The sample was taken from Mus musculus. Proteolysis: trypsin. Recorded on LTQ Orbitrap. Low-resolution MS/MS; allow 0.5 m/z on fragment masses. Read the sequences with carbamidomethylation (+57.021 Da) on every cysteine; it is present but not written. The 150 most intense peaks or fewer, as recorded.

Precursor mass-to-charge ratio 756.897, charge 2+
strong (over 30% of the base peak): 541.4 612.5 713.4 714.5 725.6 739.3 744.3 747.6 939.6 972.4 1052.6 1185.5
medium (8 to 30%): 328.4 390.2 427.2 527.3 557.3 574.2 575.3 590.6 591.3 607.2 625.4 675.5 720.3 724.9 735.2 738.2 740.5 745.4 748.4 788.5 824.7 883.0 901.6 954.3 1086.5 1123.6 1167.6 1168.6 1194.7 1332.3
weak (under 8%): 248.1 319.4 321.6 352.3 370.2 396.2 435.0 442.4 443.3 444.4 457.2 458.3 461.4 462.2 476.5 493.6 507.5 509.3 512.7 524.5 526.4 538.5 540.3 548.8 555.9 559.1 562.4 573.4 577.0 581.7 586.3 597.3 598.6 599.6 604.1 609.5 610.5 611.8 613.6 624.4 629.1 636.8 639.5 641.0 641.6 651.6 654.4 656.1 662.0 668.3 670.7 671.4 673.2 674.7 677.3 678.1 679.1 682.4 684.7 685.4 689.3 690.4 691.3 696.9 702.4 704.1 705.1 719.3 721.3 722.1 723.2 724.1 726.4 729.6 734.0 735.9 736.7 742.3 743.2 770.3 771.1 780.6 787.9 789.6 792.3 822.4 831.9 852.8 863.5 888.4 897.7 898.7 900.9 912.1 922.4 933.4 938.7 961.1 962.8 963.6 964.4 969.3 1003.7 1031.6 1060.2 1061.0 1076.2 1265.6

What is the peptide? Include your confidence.
CSAAALDVLANVFR(+6), 0.99

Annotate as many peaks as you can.
y2 328.4
y3 427.2
y4 541.4
y5 612.5
y6 725.6
y7 824.7
y8 939.6
y9 1052.6
y9++ 527.3
y10 1123.6
y11 1194.7
b2 248.1
b4 390.2
b6 574.2
b7 689.3
b8 788.5
b9 901.6
b10 972.4
b11 1086.5
b12 1185.5
b8-H2O 770.3
b10-H2O 954.3
b12-H2O 1167.6
b12-NH3 1168.6
parent-H2O++ 747.6
y5 isotope 613.6
b8-H2O isotope 771.1
b8 isotope 789.6

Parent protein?
Transportin-2 (Tnpo2, Q99LG2), residues 375 to 388.

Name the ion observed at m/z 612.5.
The peak at m/z 612.5 is y5: the last 5 residues (ANVFR), charge 1+.

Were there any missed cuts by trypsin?
No site was missed.

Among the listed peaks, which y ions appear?
y2, y3, y4, y5, y6, y7, y8, y9, y10 and y11.